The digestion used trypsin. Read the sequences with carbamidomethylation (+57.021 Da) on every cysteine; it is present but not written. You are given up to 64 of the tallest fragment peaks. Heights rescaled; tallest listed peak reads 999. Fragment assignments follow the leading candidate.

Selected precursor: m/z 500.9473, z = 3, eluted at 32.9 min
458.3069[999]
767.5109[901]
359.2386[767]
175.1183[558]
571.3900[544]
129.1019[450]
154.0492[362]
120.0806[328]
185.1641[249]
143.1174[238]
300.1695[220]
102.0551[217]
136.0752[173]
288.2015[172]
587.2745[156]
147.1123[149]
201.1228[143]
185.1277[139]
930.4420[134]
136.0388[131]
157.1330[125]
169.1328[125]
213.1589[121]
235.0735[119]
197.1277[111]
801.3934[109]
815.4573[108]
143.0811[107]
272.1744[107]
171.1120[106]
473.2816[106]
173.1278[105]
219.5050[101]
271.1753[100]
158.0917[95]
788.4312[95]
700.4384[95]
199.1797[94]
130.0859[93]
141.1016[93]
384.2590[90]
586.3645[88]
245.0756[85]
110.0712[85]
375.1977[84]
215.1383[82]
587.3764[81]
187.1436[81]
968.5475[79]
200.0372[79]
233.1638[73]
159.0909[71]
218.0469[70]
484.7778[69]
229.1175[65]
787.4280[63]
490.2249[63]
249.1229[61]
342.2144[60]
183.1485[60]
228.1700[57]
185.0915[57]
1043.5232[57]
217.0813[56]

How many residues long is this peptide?
13 residues long.

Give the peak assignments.
y1 +R 175.12
y2 +L 288.20
y3 +A 359.24
y4 +V 458.31
y5 +L 571.39
y6 +E 700.44
y7 +D 815.46
b2 +VK 228.17
b7 801.39
b8 +E 930.44
b9 +L 1043.52
y1-NH3 158.09
y2-NH3 271.18
y3-NH3 342.21
immonium E 102.06

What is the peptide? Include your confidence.
VKDLTEDELVALR
Confidence: firm
Alternatives: -

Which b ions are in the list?
b2, b7, b8 and b9.